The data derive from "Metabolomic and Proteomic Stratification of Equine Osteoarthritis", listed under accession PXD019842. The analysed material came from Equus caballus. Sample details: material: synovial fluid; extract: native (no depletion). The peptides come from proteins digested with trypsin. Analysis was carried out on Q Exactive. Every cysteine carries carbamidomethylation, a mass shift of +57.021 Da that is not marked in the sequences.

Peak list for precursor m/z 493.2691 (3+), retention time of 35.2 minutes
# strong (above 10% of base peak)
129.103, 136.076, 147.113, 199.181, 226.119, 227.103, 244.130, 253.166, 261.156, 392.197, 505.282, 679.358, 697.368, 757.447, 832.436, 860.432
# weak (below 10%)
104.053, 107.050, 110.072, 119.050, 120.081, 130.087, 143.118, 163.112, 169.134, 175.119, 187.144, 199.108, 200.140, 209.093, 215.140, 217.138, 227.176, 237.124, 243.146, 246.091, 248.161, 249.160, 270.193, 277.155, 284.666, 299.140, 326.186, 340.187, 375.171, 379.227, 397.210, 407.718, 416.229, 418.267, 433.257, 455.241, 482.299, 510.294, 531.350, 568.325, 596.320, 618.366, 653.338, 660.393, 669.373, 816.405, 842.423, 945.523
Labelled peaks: 147.113 = y1, 261.156 = y2, 392.197 = y3, 505.282 = y4, 618.366 = y5, 270.193 = b2, 433.257 = b3, 596.320 = b4, 697.368 = b5, 860.432 = b6, 129.103 = y1-H2O, 130.087 = y1-NH3, 243.146 = y2-H2O, 244.130 = y2-NH3, 375.171 = y3-NH3, 253.166 = b2-NH3, 416.229 = b3-NH3, 679.358 = b5-H2O, 842.423 = b6-H2O, 568.325 = a4, 669.373 = a5, 832.436 = a6, 246.091 = internal MN, 249.160 = internal YL-CO, 277.155 = internal YL, 104.053 = imm(M), 136.076 = imm(Y)
ID: IRYYTYLIMNK, very strong
Mods: none | Formula: C70H108N16O17S | Calculated mass: 1476.7799 Da | Precursor mass error: +3.8 ppm | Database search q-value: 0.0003 | Protein's organism: Equus caballus
Looks chimeric with: ILPELGITK, 2+, precursor 492.31. Ions: 227.176 = b2, 248.161 = y2, 418.267 = y4, 531.350 = y5, 660.393 = y6, 757.447 = y7